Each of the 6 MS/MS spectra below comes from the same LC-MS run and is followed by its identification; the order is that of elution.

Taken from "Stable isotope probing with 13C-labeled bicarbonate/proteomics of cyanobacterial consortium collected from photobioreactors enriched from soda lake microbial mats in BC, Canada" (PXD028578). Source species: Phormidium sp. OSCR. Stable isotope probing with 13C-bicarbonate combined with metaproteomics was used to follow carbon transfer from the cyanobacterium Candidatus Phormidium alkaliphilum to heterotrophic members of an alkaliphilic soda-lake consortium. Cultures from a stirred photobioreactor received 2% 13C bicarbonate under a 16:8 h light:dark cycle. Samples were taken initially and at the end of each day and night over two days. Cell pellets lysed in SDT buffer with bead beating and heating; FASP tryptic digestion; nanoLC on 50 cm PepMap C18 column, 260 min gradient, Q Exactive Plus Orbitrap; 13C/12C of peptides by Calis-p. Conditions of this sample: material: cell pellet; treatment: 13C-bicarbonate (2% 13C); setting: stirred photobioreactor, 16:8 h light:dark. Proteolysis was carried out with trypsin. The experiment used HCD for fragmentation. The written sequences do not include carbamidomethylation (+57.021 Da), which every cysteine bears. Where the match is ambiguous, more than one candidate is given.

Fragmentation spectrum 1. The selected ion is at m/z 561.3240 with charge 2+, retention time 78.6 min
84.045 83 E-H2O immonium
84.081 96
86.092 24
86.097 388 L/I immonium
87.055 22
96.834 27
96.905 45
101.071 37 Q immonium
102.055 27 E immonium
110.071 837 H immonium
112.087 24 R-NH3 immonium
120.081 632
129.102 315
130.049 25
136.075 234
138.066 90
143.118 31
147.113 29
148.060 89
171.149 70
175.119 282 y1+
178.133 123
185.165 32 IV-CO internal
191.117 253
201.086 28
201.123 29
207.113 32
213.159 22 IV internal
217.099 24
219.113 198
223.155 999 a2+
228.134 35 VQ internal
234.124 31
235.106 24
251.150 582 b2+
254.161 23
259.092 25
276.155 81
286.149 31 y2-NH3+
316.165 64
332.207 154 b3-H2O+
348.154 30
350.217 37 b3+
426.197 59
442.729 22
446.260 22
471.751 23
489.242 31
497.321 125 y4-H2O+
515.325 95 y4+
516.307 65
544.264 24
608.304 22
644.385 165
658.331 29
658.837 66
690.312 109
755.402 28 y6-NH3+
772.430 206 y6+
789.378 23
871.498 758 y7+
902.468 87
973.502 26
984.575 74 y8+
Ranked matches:
* HIVQELVQR, 0.99

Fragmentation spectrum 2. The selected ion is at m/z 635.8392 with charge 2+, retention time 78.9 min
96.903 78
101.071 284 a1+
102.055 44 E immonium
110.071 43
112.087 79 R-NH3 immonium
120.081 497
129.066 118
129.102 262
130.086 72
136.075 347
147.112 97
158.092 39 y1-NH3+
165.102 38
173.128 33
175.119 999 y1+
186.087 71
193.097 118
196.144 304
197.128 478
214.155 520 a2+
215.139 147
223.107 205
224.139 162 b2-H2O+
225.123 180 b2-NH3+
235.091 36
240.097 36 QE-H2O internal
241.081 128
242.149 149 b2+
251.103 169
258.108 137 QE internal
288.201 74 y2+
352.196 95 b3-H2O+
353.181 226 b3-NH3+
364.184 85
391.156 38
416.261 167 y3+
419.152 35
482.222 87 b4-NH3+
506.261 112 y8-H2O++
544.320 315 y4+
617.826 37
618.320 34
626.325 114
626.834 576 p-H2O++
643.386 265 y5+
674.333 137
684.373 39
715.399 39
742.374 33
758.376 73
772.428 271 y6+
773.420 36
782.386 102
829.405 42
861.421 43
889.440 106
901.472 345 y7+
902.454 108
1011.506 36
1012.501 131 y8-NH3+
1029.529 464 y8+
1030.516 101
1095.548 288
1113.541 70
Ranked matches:
* QIQEEVQQIR, 0.99

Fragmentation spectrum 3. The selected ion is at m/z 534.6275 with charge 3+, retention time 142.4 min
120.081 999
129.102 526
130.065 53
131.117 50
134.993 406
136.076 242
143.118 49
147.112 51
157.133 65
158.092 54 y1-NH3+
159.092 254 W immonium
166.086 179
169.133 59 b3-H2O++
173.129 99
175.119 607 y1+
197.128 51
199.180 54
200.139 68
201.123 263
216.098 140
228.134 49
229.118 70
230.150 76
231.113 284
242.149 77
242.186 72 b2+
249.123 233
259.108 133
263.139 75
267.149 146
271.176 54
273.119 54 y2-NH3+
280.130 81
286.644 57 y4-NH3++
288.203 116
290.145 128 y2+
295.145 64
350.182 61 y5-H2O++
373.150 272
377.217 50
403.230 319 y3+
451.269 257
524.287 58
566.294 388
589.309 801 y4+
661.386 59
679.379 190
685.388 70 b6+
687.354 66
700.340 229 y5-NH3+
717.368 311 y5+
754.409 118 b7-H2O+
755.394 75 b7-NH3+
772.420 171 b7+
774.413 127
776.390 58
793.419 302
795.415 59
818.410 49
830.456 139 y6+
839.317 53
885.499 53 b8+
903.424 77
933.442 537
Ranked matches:
* LKLDNTSLQWLDR, 0.98
Further peaks fit a co-eluting peptide: EFNLDYLR [z=2] - y2+ 288.203, y3+ 451.269, y4+ 566.294, y5+ 679.379, y6+ 793.419

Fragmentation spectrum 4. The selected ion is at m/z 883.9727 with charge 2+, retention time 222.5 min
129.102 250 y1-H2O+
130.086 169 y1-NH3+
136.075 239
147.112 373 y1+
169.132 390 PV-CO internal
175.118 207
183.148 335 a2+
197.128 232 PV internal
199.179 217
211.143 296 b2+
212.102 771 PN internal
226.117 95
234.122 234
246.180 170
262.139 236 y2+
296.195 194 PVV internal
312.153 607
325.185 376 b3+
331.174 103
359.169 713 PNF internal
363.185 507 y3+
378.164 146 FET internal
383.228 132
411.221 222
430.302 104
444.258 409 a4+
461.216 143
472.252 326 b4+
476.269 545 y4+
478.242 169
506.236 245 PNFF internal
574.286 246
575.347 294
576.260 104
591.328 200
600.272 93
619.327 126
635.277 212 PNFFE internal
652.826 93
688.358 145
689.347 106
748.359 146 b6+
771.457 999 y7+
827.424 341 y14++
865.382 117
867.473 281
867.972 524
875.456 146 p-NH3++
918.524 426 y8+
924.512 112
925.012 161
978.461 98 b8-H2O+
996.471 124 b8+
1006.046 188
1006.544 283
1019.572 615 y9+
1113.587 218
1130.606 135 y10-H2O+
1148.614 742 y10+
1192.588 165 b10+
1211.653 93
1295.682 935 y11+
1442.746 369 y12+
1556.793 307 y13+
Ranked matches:
* LPNFFETFPVVLTDK, 0.99

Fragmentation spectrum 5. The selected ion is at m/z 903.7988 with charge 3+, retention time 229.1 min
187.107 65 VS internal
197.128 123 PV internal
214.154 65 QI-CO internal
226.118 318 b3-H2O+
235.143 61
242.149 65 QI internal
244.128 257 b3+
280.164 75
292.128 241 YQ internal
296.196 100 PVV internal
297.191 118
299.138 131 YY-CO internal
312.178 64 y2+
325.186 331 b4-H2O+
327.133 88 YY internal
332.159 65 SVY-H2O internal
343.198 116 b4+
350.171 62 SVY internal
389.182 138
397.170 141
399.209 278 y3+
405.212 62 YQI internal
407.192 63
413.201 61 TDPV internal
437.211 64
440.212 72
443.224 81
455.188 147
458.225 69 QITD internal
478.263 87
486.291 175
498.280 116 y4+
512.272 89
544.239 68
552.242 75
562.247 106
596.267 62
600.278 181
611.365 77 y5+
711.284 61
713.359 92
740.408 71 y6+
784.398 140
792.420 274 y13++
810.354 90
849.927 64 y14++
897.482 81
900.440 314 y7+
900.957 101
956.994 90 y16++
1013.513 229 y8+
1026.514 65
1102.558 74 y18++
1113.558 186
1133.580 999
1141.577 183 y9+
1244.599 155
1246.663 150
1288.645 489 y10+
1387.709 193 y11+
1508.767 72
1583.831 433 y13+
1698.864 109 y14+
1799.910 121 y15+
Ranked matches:
* GVSVYYQITDPVVFQLCELVSHR, 0.99

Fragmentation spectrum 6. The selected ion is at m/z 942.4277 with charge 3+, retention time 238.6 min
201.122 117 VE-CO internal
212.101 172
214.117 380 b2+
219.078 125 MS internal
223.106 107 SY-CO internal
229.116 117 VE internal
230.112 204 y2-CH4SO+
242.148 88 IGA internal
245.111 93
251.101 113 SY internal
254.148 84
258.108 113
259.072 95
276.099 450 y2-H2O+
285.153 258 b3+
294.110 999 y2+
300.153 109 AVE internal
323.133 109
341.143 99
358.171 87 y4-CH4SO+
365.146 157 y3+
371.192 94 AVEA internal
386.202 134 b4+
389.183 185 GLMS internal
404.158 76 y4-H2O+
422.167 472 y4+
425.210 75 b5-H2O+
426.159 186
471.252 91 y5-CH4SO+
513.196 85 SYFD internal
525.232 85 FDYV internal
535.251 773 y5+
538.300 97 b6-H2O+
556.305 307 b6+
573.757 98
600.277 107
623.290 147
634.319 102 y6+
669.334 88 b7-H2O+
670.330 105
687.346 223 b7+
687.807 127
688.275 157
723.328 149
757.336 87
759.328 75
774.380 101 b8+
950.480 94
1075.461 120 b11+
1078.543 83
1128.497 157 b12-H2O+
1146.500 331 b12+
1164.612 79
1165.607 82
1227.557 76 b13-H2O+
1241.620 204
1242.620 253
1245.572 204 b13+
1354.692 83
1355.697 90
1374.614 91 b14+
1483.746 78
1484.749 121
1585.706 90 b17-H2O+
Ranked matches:
* NVATGLMSADDAVEAASYFDYVIGAM(ox)Q, 0.99